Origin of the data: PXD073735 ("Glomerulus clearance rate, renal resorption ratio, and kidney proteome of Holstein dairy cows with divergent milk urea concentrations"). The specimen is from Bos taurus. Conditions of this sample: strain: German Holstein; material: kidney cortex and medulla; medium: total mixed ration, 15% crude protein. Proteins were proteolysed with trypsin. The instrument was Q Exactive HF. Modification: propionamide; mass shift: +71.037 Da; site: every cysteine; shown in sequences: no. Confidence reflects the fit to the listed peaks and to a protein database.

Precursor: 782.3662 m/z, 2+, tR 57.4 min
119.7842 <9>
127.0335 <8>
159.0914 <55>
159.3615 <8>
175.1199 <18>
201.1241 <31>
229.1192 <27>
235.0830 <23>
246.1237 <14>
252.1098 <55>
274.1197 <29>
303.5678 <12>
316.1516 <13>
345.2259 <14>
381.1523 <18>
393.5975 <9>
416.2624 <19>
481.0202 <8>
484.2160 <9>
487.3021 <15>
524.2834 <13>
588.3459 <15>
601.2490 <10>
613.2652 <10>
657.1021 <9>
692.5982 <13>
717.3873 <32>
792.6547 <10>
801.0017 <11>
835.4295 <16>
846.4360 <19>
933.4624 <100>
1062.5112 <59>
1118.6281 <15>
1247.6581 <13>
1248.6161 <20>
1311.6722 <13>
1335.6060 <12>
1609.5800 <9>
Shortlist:
1) DLSWESEETAAAVR (0.99)
Mods: none
Elemental formula: C66H102N18O26
Calculated mass: 1562.7213 Da
Cleavages seen: 11 of 13
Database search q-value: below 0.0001
Organism: Bos taurus
Order not shown by the fragments: D1-L2, A12-V13
Fragment assignments: 175.1199 (y1), 345.2259 (y3), 416.2624 (y4), 487.3021 (y5), 588.3459 (y6), 717.3873 (y7), 846.4360 (y8), 933.4624 (y9), 1062.5112 (y10), 229.1192 (b2), 316.1516 (b3), 484.2160 (b4-H2O), 613.2652 (b5-H2O), 201.1241 (a2), 246.1237 (SW-CO internal), 274.1197 (SW internal), 159.0914 (imm W)